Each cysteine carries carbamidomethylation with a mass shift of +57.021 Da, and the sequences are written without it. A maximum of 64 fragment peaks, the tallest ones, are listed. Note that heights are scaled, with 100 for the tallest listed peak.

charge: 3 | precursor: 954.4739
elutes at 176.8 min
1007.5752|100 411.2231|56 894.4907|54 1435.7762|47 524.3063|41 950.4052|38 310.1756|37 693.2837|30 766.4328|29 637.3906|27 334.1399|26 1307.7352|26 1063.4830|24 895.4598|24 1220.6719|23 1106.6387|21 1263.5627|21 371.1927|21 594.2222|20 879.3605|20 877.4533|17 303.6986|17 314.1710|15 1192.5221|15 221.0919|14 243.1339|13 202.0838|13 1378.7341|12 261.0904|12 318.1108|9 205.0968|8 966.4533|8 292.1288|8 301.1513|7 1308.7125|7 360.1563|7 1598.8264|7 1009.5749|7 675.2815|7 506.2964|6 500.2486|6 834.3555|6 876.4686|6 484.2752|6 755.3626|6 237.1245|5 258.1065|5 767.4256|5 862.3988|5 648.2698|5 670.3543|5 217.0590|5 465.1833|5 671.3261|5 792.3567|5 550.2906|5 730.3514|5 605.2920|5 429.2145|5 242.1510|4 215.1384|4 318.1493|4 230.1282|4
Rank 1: FGEMEVWALEAYGASNVLQEILTYK (confident)
Precursor error: +0.2 ppm; Bond coverage: 22 of 24; Protein match: DNA-directed RNA polymerase subunit beta (rpoB, Q8DS46); Location: 1071-1095; Precursor neutral mass: 2860.400 Da; Residues whose order the peaks leave open: F1-G2, Y24-K25
What each peak is: y2+ (310.1756); y3+ (411.2231); y4+ (524.3063); y5+ (637.3906); y6+ (766.4328); y7+ (894.4907); y8+ (1007.5752); y9+ (1106.6387); y10+ (1220.6719); y11+ (1307.7352); y12+ (1378.7341); y13+ (1435.7762); y14+ (1598.8264); b2+ (205.0968); b3+ (334.1399); b4+ (465.1833); b5+ (594.2222); b6+ (693.2837); b7+ (879.3605); b8+ (950.4052); b9+ (1063.4830); b10+ (1192.5221); b11+ (1263.5627); y4-H2O+ (506.2964); y7-H2O+ (876.4686); y7-NH3+ (877.4533); b6-H2O+ (675.2815); internal-SN (202.0838); internal-LT (215.1384); internal-YG (221.0919); internal-LQ (242.1510); internal-LE (243.1339); internal-QE (258.1065); internal-EM (261.0904); internal-AYG (292.1288); internal-SNV (301.1513); internal-ALE (314.1710); internal-GEM (318.1108); internal-MEV (360.1563); internal-LQE (371.1927); internal-LQEI (484.2752); internal-WALE (500.2486)

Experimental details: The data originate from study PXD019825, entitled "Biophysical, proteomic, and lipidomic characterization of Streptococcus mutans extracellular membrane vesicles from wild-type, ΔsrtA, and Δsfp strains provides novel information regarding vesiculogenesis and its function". Organism: Streptococcus mutans serotype C. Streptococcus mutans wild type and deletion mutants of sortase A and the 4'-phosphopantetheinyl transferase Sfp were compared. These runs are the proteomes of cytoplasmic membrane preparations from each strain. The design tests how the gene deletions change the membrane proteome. Conditions of this sample: material: cytoplasmic membrane; medium: Terleckyj defined medium; genotype: sfp deletion. Digestion: trypsin. The instrument was Q Exactive HF.